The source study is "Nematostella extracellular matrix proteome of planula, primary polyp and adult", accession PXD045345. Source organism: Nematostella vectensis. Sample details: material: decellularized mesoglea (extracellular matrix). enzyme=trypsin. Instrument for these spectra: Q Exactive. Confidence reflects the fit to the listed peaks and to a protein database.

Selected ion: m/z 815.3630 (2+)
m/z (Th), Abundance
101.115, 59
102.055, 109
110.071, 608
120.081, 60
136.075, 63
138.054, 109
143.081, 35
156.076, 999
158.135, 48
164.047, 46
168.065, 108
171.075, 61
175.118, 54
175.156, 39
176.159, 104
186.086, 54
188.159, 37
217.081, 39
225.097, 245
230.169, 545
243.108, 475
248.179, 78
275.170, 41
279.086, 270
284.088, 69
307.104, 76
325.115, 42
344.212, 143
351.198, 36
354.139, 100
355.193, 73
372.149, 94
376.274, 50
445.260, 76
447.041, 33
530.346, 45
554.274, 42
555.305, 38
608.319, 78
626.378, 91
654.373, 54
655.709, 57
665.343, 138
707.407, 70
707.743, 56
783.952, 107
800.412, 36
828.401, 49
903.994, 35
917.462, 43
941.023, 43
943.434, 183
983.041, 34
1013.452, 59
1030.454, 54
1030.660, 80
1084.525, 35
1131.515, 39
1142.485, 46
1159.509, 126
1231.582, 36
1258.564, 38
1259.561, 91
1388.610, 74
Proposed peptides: {"(tmt)-NTYGYDSEVESH": "almost certain, 99%"}
Calculated mass: 1628.7157 Da
Precursor error: -2.6 ppm
Share of listed intensity explained: 62%
Backbone bonds with an ion: 11 of 11
Protein match: Tetraspanin (NEMVEDRAFT_v1g171463, A7SK25)
Taxon: Nematostella vectensis
Neutral mass: 1628.711 Da
Stretches of unproven order: none
Marked peaks:
156.076 → y1
110.071 → imm H
230.169 → whole tag
243.108 → y2
225.097 → y2-H2O
943.434 → b6
344.212 → b1
665.343 → b4
1159.509 → b8
102.055 → imm E
354.139 → y3-H2O
372.149 → y3
608.319 → b3
445.260 → b2
136.075 → imm Y
1030.454 → b7
828.401 → b5
1142.485 → b8-NH3
1131.515 → a8
217.081 → int. SE
1258.564 → b9
800.412 → a5